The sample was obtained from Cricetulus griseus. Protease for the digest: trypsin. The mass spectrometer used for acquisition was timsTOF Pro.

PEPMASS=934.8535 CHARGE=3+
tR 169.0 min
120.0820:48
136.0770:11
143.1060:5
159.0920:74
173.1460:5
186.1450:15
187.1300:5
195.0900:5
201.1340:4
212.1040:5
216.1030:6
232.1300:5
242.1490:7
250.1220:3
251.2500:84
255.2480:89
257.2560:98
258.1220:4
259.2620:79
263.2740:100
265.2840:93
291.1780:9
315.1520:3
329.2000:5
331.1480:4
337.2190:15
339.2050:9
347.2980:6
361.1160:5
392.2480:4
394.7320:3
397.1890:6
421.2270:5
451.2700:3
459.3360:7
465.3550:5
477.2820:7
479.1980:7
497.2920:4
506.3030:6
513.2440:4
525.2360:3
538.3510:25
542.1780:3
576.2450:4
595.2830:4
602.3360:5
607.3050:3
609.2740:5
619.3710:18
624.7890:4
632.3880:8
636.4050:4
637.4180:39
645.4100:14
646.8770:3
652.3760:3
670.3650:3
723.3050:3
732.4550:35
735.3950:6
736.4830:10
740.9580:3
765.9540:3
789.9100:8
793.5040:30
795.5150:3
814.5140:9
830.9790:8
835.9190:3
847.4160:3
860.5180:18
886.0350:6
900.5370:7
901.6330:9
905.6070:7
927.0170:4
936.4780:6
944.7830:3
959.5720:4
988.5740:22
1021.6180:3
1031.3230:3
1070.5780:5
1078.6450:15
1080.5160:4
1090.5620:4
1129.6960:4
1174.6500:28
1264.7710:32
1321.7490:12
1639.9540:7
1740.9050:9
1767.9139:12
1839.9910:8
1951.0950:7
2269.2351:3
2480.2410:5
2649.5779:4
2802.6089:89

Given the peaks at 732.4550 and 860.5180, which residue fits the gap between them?
Difference 128.0630, in line with glutamine (Q) (residue mass 128.0586).

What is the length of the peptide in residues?
Length: 19 residues.

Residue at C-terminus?
Lysine [K].

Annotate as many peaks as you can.
538.35 [y2 +SK(tmtpro)]; 637.42 [y3 +V]; 736.48 [y4 +V]; 793.50 [y5 +G]; 1021.62 [y7 +DL]; 1078.65 [y8 +G]; 392.25 [b1 +(tmtpro)-S]; 619.37 [b3 +NL]; 732.46 [b4 +I]; 860.52 [b5 +Q]; 988.57 [b6 +Q]; 1174.65 [b7 +W]; 602.34 [b3-NH3]; 120.08 [imm F]; 159.09 [imm W]

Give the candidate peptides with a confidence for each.
(tmtpro)-SNLIQQWFFQQGDLGVVSK(tmtpro)
Chance of being right: 99%

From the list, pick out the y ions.
y2, y3, y4, y5, y7 and y8.

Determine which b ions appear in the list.
b1, b3, b4, b5, b6 and b7.

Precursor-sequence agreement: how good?
Against the calculated m/z of 934.8527, the error is +0.9 ppm.

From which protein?
CD109 antigen (H671_4g11682, A0A061I994), residues 168 to 186; number of other genes with the same peptide: 1.